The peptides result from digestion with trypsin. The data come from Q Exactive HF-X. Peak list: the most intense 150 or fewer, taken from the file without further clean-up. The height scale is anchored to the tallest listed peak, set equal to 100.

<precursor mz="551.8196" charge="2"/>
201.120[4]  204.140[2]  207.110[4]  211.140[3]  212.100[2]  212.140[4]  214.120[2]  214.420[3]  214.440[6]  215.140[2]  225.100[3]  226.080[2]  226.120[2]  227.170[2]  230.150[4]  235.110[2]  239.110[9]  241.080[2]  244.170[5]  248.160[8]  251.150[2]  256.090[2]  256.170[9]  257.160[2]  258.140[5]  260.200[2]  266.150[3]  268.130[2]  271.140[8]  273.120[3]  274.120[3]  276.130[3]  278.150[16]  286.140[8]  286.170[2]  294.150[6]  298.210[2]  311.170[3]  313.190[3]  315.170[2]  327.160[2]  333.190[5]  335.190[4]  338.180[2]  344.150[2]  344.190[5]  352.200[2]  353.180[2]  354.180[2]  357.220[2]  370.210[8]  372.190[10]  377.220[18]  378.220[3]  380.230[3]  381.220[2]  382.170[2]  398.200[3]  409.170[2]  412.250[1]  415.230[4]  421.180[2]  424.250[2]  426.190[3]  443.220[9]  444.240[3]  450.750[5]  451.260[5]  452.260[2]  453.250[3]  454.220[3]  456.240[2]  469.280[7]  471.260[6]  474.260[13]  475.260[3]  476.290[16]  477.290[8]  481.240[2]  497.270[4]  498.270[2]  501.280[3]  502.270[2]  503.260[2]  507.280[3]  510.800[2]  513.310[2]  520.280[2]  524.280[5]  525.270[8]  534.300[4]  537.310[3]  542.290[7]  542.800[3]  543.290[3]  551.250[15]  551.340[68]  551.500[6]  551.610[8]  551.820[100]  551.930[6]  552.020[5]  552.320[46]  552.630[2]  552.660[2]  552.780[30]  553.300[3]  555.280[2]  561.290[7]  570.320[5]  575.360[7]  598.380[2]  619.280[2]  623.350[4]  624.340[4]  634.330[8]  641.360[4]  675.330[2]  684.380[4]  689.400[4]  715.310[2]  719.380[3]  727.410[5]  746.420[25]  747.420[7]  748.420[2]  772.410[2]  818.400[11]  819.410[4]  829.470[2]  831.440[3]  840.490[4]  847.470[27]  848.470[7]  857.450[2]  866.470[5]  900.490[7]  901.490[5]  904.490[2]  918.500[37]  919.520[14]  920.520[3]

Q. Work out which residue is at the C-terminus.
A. That is lysine (K).

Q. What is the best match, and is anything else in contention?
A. ALATGNVVVMK
Estimated confidence: firm, 99%

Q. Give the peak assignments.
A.
551.82  precursor++
552.32  precursor++ M+1
918.50  y_9
847.47  y_8
746.42  y_7
377.22  y_3
278.15  y_2
476.29  y_4
372.19  internal TGNV
256.17  b_3
370.21  internal GNVV
477.29  y_4 M+1
271.14  internal GNV
848.47  y_8 M+1
747.42  y_7 M+1
900.49  y_9-H2O
575.36  y_5
450.75  y_9-H2O++
901.49  y_9-H2O M+1
689.40  y_6
415.23  y_8-H2O++
273.12  internal TGN
378.22  y_3 M+1
298.21  internal VVV
357.22  b_4
748.42  y_7 M+2
829.47  y_8-H2O

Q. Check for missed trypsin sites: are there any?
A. None.

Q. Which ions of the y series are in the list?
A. y2, y3, y4, y5, y6, y7, y8 and y9.

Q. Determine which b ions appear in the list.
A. b3 and b4.

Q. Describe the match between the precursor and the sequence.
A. Against the calculated m/z of 551.8181, the error is +2.7 ppm.